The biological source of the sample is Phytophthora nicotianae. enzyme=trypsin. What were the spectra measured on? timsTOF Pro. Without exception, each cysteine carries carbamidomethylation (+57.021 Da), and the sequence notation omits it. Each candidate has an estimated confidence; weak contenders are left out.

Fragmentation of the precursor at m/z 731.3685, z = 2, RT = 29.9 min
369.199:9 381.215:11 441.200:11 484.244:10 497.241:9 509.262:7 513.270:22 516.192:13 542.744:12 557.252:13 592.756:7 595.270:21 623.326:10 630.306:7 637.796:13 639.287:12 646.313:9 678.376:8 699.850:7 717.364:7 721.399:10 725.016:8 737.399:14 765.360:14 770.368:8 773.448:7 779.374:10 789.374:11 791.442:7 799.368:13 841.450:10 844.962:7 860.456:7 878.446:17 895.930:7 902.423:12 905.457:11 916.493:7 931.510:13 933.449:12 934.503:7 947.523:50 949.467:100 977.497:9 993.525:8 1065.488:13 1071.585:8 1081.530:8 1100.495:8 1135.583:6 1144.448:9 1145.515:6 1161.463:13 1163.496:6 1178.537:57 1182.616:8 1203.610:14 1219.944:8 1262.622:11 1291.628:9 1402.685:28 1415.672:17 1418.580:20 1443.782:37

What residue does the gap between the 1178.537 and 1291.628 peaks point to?
Delta = 113.091; match: leucine or isoleucine (L/I) (residue mass 113.084).

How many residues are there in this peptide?
13 residues in total.

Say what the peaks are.
381.215 = y(3), 369.199 = y(6)(2+), 949.467 = y(8), 1178.537 = y(10), 1291.628 = y(11), 646.313 = y(11)(2+), 513.270 = b(5), 1081.530 = b(10), 637.796 = y(11)-NH3(2+), 441.200 = internal-DPDL

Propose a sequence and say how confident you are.
1. GLINDPDLDQSFK (0.98)